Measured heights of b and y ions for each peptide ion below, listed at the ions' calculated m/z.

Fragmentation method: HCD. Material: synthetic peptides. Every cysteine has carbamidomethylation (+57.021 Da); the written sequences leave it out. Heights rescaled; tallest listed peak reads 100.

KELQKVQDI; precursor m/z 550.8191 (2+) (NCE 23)
247.129 -> I=16 = y2
258.145 -> I=6 = b2
371.229 -> I=7 = b3
375.187 -> I=16 = y3
427.758 -> I=26 = b7 2+
474.256 -> I=7 = y4
485.272 -> I=100 = b8 2+
499.287 -> I=9 = b4
602.351 -> I=18 = y5
627.382 -> I=9 = b5
726.451 -> I=25 = b6
730.409 -> I=11 = y6
843.493 -> I=36 = y7
854.509 -> I=14 = b7
972.536 -> I=51 = y8

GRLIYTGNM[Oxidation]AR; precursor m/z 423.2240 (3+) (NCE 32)
175.119 -> I=42 = y1
214.130 -> I=16 = b2
246.156 -> I=24 = y2
254.121 -> I=4 = y4 2+
282.632 -> I=2 = y5 2+
327.214 -> I=26 = b3
333.155 -> I=3 = y6 2+
352.708 -> I=2 = b6 2+
393.191 -> I=16 = y3
440.298 -> I=100 = b4
507.234 -> I=21 = y4
564.256 -> I=54 = y5
603.361 -> I=53 = b5
665.304 -> I=23 = y6
704.409 -> I=4 = b6
761.430 -> I=8 = b7
875.473 -> I=3 = b8

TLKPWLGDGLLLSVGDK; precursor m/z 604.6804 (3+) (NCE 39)
147.113 -> I=41 = y1
215.139 -> I=18 = b2
262.140 -> I=18 = y2
319.161 -> I=75 = y3
343.234 -> I=3 = b3
418.230 -> I=49 = y4
456.253 -> I=4 = b8 2+
505.262 -> I=100 = y5
618.346 -> I=82 = y6
626.366 -> I=10 = b5
731.430 -> I=62 = y7
739.450 -> I=4 = b6
796.472 -> I=4 = b7
799.451 -> I=4 = y15 2+
844.514 -> I=7 = y8
901.535 -> I=8 = y9
911.499 -> I=5 = b8
968.520 -> I=22 = b9
1016.562 -> I=4 = y10
1073.584 -> I=11 = y11
1081.604 -> I=7 = b10
1186.668 -> I=5 = y12

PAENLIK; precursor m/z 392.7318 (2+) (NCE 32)
147.113 -> I=83 = y1
169.097 -> I=33 = b2
244.166 -> I=8 = y4 2+
260.197 -> I=21 = y2
298.140 -> I=25 = b3
373.281 -> I=4 = y3
412.183 -> I=60 = b4
487.324 -> I=11 = y4
525.267 -> I=56 = b5
616.366 -> I=30 = y5
687.404 -> I=100 = y6

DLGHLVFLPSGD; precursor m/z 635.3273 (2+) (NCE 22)
134.045 -> I=3 = y1
191.066 -> I=3 = y2
375.151 -> I=53 = y4
488.235 -> I=9 = y5
635.351 -> I=100 = b6
782.420 -> I=10 = b7
895.504 -> I=45 = b8
1079.588 -> I=3 = b10

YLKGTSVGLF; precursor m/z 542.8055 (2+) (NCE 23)
166.086 -> I=100 = y1
277.155 -> I=24 = b2
279.170 -> I=19 = y2
336.192 -> I=13 = y3
375.213 -> I=1 = b7 2+
403.724 -> I=16 = b8 2+
405.250 -> I=4 = b3
435.260 -> I=3 = y4
460.266 -> I=23 = b9 2+
461.274 -> I=1 = y9 2+
462.271 -> I=1 = b4
522.292 -> I=3 = y5
563.319 -> I=5 = b5
623.340 -> I=1 = y6
650.351 -> I=4 = b6
680.361 -> I=7 = y7
749.419 -> I=30 = b7
806.441 -> I=79 = b8
808.456 -> I=61 = y8
919.525 -> I=62 = b9
921.540 -> I=7 = y9

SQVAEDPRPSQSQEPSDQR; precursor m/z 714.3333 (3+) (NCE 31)
175.119 -> I=1 = y1
216.098 -> I=38 = b2
301.648 -> I=1 = y5 2+
303.178 -> I=21 = y2
315.166 -> I=9 = b3
386.203 -> I=2 = b4
418.204 -> I=1 = y3
505.237 -> I=1 = y4
515.246 -> I=1 = b5
602.289 -> I=7 = y5
629.787 -> I=1 = y11 2+
630.273 -> I=1 = b6
707.837 -> I=1 = y12 2+
731.332 -> I=1 = y6
756.363 -> I=100 = y13 2+
813.877 -> I=2 = y14 2+
859.390 -> I=1 = y7
878.398 -> I=3 = y15 2+
883.427 -> I=1 = b8
913.917 -> I=15 = y16 2+
946.422 -> I=1 = y8
963.451 -> I=15 = y17 2+
1027.480 -> I=1 = y18 2+
1258.566 -> I=2 = y11

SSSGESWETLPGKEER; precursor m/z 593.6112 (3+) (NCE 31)
175.071 -> I=35 = b2
175.119 -> I=13 = y1
304.162 -> I=12 = y2
358.190 -> I=41 = y6 2+
414.732 -> I=3 = y7 2+
433.204 -> I=6 = y3
465.256 -> I=8 = y8 2+
529.777 -> I=13 = y9 2+
561.299 -> I=2 = y4
618.321 -> I=10 = y5
622.817 -> I=24 = y10 2+
666.333 -> I=57 = y11 2+
715.373 -> I=100 = y6
730.854 -> I=13 = y12 2+
759.365 -> I=50 = y13 2+
802.881 -> I=92 = y14 2+
828.457 -> I=12 = y7
846.397 -> I=8 = y15 2+
929.505 -> I=21 = y8
1058.548 -> I=15 = y9
1244.627 -> I=3 = y10

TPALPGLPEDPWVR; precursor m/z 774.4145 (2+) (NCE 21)
175.119 -> I=2 = y1
199.108 -> I=4 = b2
270.145 -> I=36 = b3
274.187 -> I=1 = y2
383.229 -> I=100 = b4
449.725 -> I=1 = y7 2+
460.267 -> I=1 = y3
480.282 -> I=2 = b5
506.267 -> I=1 = y8 2+
537.303 -> I=2 = b6
557.319 -> I=39 = y4
583.304 -> I=37 = y10 2+
639.846 -> I=9 = y11 2+
650.387 -> I=24 = b7
672.346 -> I=2 = y5
675.364 -> I=2 = y12 2+
723.891 -> I=4 = y13 2+
747.440 -> I=1 = b8
801.389 -> I=1 = y6
876.483 -> I=1 = b9
898.442 -> I=30 = y7
991.509 -> I=14 = b10
1011.526 -> I=1 = y8
1068.547 -> I=4 = y9
1088.562 -> I=1 = b11
1165.600 -> I=80 = y10
1274.642 -> I=1 = b12
1278.684 -> I=2 = y11
1349.721 -> I=1 = y12
1373.710 -> I=1 = b13

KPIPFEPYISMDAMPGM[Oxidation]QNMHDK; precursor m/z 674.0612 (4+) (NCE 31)
147.113 -> I=16 = y1
226.155 -> I=10 = b2
262.140 -> I=3 = y2
339.239 -> I=26 = b3
356.705 -> I=4 = b6 2+
399.199 -> I=5 = y3
405.231 -> I=12 = b7 2+
436.292 -> I=6 = b4
460.192 -> I=17 = y7 2+
486.763 -> I=8 = b8 2+
488.702 -> I=4 = y8 2+
537.229 -> I=100 = y9 2+
543.305 -> I=6 = b9 2+
583.360 -> I=14 = b5
602.749 -> I=16 = y10 2+
638.268 -> I=8 = y11 2+
652.341 -> I=2 = b11 2+
661.281 -> I=3 = y17 3+
695.781 -> I=15 = y12 2+
712.403 -> I=53 = b6
761.301 -> I=5 = y13 2+
804.817 -> I=16 = y14 2+
809.456 -> I=7 = b7
861.359 -> I=5 = y15 2+
972.519 -> I=62 = b8
976.398 -> I=8 = y8
1073.450 -> I=100 = y9
1085.603 -> I=11 = b9
1172.635 -> I=6 = b10
1204.491 -> I=6 = y10

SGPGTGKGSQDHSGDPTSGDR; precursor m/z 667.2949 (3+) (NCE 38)
145.061 -> I=3 = b2
175.119 -> I=17 = y1
242.114 -> I=2 = b3
299.135 -> I=3 = b4
316.654 -> I=3 = y6 2+
347.167 -> I=1 = y3
400.183 -> I=1 = b5
434.199 -> I=5 = y4
457.204 -> I=1 = b6
514.723 -> I=7 = y10 2+
535.247 -> I=4 = y5
555.252 -> I=6 = b12 2+
572.237 -> I=2 = y11 2+
585.299 -> I=2 = b7
598.768 -> I=2 = b13 2+
627.279 -> I=3 = b14 2+
632.300 -> I=100 = y6
679.782 -> I=2 = y13 2+
684.792 -> I=7 = b15 2+
708.293 -> I=9 = y14 2+
747.327 -> I=3 = y7
772.340 -> I=4 = y15 2+
800.851 -> I=10 = y16 2+
804.348 -> I=15 = y8
851.375 -> I=6 = y17 2+
857.411 -> I=1 = b10
879.885 -> I=8 = y18 2+
891.380 -> I=24 = y9
928.412 -> I=2 = y19 2+
972.438 -> I=6 = b11
1028.439 -> I=5 = y10
1143.466 -> I=3 = y11

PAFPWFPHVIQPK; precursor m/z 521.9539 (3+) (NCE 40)
147.113 -> I=45 = y1
169.097 -> I=100 = b2
244.166 -> I=71 = y2
316.166 -> I=25 = b3
361.221 -> I=22 = y6 2+
372.224 -> I=11 = y3
409.748 -> I=15 = y7 2+
483.282 -> I=6 = y8 2+
485.308 -> I=20 = y4
576.322 -> I=16 = y9 2+
584.377 -> I=14 = y5
624.848 -> I=12 = y10 2+
721.436 -> I=21 = y6
818.488 -> I=70 = y7
965.557 -> I=25 = y8
1151.636 -> I=9 = y9

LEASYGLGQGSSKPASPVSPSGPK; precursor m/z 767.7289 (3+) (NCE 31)
147.113 -> I=4 = y1
243.134 -> I=89 = b2
244.166 -> I=14 = y2
301.187 -> I=12 = y3
314.171 -> I=25 = b3
384.716 -> I=8 = y8 2+
388.219 -> I=3 = y4
401.203 -> I=8 = b4
428.232 -> I=3 = y9 2+
485.272 -> I=45 = y5
512.277 -> I=10 = y11 2+
564.266 -> I=4 = b5
572.304 -> I=25 = y6
576.325 -> I=6 = y12 2+
619.841 -> I=2 = y13 2+
621.288 -> I=5 = b6
663.357 -> I=5 = y14 2+
671.372 -> I=4 = y7
691.867 -> I=20 = y15 2+
734.372 -> I=4 = b7
755.897 -> I=9 = y16 2+
768.425 -> I=74 = y8
784.407 -> I=68 = y17 2+
791.393 -> I=3 = b8
840.949 -> I=18 = y18 2+
855.457 -> I=20 = y9
869.460 -> I=72 = y19 2+
926.494 -> I=8 = y10
950.992 -> I=22 = y20 2+
994.508 -> I=25 = y21 2+
1023.547 -> I=100 = y11
1030.026 -> I=42 = y22 2+
1094.548 -> I=8 = y23 2+
1151.642 -> I=8 = y12
1238.674 -> I=6 = y13
1325.706 -> I=4 = y14
1382.727 -> I=8 = y15
1567.807 -> I=4 = y17